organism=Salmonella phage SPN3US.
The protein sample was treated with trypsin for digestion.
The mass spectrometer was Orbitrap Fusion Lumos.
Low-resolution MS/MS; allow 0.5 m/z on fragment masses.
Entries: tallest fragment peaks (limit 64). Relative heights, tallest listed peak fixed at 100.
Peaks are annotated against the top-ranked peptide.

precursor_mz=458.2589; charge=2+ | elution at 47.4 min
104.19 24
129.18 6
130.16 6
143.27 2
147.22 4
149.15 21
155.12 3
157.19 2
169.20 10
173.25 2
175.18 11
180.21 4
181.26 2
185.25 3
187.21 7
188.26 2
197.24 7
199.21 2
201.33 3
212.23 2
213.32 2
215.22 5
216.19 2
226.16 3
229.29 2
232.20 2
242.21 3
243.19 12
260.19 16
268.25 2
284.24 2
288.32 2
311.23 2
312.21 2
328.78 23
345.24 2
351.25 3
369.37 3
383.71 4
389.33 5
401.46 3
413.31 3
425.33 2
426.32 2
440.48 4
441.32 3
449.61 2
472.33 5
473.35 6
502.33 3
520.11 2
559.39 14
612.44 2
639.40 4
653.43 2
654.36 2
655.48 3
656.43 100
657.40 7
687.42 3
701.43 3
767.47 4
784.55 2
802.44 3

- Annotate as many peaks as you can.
  175.18: y1 +R
389.33: y3 +TL
502.33: y4 +I
559.39: y5 +G
656.43: y6 +P
328.78: y6(2+)
260.19: b2 +MQ
157.19: y1-H2O
639.40: y6-NH3
767.47: y7-NH3
242.21: b2-H2O
243.19: b2-NH3
232.20: a2
657.40: y6 13C

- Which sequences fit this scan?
  MQPGITLR
Reliability: highly likely, 90%
Close rivals: MKNAPNLK (less likely, 5%)
More than one sequence is compatible with the scan.

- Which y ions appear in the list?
  y1, y3, y4, y5 and y6.

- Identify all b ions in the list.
  b2.

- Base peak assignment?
  That's y6 at m/z 656.43, in other words the last 6 residues (PGITLR), charge 1+.

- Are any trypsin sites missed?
  No missed sites.